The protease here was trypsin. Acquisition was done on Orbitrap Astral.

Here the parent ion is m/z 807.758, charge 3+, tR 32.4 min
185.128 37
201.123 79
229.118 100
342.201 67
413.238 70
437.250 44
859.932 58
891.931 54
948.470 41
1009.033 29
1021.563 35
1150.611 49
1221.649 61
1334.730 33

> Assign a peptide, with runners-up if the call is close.
DIIAILGM[Oxidation]DELAEEDKLVVYR
Probability: 0.99
Other candidates: none close

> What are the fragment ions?
437.25 y3 | 1021.56 y8 | 1150.61 y9 | 1221.65 y10 | 1334.73 y11 | 891.93 y15(2+) | 948.47 y16(2+) | 229.12 b2 | 342.20 b3 | 413.24 b4 | 859.93 y15-64(2+) | 201.12 a2 | 185.13 IA internal

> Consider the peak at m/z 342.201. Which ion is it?
mz=342.201; ion=b3; description=the first 3 residues (DII), charge 1+